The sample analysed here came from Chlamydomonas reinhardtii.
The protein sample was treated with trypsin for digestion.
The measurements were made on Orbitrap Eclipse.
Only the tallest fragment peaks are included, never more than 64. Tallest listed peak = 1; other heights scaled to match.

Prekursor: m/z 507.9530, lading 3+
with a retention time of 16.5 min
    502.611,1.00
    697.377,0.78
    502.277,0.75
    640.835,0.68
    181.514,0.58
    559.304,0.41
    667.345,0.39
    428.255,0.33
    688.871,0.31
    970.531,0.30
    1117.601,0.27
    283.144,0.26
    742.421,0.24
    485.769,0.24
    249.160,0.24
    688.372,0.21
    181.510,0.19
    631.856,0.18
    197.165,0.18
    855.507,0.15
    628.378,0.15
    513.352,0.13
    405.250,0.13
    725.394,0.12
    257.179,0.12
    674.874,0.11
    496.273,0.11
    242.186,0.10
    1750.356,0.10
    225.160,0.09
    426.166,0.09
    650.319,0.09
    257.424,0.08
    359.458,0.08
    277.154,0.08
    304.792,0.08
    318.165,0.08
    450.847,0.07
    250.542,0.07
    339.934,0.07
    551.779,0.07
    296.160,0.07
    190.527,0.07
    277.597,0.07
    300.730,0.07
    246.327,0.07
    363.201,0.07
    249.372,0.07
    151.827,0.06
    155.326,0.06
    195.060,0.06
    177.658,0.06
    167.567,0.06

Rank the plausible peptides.
KLYFDLNDRPLK
Confidence: 99%

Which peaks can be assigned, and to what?
precursor-17^3 13C: 502.61
y11^2: 697.38
precursor-17^3: 502.28
y10^2: 640.84
y9^2: 559.30
b5: 667.35
y7^2: 428.26
y11-17^2: 688.87
y8: 970.53
y9: 1117.60
y6: 742.42
y8^2: 485.77
int. LY-28: 249.16
b11^2: 688.37
y7: 855.51
y5: 628.38
y4: 513.35
b3: 405.25
y6-17: 725.39
y4^2: 257.18
b2: 242.19
b2-17: 225.16
int. YFD: 426.17
b5-17: 650.32
int. LY: 277.15
y6-17^2: 363.20

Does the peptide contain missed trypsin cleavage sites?
The sequence shows 1: after K1.

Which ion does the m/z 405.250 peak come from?
For m/z 405.250, the assignment is b3: the first 3 residues (KLY), charge 1+.

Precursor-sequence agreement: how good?
m/z (calc) = 507.9523; error = +1.3 ppm.